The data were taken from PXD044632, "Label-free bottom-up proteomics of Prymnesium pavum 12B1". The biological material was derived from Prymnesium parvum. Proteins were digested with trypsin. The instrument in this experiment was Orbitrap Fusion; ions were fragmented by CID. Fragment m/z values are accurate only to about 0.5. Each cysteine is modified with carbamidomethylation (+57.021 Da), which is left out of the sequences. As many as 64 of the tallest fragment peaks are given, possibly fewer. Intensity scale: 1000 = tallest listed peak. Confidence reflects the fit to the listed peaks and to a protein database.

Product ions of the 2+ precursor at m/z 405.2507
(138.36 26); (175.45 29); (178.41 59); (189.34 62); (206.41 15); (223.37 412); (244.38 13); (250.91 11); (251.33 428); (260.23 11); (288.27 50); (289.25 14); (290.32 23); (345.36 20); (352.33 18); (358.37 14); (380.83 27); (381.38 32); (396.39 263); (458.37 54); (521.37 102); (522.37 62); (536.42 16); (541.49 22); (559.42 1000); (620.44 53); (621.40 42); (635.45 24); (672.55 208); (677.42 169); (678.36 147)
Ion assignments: 345.36 (y3 +AVR), 458.37 (y4 +L), 559.42 (y5 +T), 672.55 (y6 +I), 251.33 (b2 +HI), 352.33 (b3 +T), 536.42 (b5 +LA), 635.45 (b6 +V), 541.49 (y5-H2O), 223.37 (a2), 396.39 (precursor-H2O++)
Suggested sequence: HITLAVR (99%)
Modified residues: none | Theoretical neutral mass: 808.4919 Da | Error: -6.3 ppm | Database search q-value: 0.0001 | Neutral mass: 808.487 Da